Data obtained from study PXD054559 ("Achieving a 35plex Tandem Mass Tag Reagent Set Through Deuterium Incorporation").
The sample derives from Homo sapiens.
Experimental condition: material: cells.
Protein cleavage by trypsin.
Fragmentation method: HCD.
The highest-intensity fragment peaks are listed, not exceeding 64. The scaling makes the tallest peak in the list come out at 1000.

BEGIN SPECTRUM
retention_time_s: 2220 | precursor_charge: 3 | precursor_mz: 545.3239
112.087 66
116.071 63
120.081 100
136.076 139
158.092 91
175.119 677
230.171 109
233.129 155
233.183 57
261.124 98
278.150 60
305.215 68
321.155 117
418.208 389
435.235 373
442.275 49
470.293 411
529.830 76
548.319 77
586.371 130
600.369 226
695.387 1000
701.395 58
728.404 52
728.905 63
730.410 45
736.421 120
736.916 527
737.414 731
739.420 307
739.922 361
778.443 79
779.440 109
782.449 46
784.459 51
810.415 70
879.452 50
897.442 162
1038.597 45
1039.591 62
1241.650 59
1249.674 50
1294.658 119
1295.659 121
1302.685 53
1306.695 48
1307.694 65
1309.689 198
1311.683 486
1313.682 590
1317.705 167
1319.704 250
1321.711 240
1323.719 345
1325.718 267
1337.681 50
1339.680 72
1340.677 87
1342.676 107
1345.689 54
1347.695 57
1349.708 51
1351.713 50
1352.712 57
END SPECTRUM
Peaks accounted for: 175.119 is y1, 435.235 is y3, 548.319 is y4, 695.387 is y5, 810.415 is y6, 897.442 is y7, 470.293 is b3^2, 600.369 is b5^2, 158.092 is y1-NH3, 321.155 is y2-NH3, 418.208 is y3-NH3, 112.087 is immonium R-NH3, 120.081 is immonium F, 136.076 is immonium Y, 305.215 is tag ion
ID: [TMTpro]-K[TMTpro]SDFIPYR
Chance of being right: 0.99
Molecular formula: C64[13C]14H122N14[15N]4O19; Monoisotopic mass: 1632.9485 Da; Intensity explained: 36%; Source protein: Kinesin-like protein KIF1C (KIF1C, O43896); Organism: Homo sapiens; Measured neutral mass: 1632.950 Da; Order not fixed by the main ion series: P6-Y7